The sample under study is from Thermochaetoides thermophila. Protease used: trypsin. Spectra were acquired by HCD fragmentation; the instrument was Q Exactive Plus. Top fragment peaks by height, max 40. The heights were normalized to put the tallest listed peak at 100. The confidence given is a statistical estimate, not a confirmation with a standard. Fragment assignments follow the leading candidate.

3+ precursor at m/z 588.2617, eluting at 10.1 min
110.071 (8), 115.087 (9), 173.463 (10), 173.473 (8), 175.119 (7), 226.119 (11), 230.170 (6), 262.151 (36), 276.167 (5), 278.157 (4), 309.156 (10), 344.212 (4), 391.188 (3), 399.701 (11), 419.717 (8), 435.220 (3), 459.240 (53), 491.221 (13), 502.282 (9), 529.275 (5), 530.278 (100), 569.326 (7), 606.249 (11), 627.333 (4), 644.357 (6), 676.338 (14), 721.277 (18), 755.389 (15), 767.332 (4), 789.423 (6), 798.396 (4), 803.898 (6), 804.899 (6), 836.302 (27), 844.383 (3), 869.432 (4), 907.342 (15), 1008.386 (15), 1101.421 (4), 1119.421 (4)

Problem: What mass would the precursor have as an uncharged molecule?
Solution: A neutral mass of 1761.763 Da follows from (m/z − 1.00728) × 3.

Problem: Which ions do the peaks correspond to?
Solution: y1 175.119, y2 262.151, y4 491.221, y5 606.249, y6 721.277, y7 836.302, y8 907.342, y9 1008.386, b1 344.212, b2 459.240, b3 530.278, b4 627.333, b5 755.389, y10-NH3 1119.421, a3 502.282, int(PQ) 226.119, whole tag 230.170

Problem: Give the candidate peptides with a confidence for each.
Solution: [TMT6plex]-NDAPQTADDDNDSR
P(correct): 99%
Next best: nothing close

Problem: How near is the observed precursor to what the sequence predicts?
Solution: The theoretical value, m/z 588.2608, yields a relative error of +1.6 ppm.

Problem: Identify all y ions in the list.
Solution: y1, y2, y4, y5, y6, y7, y8 and y9.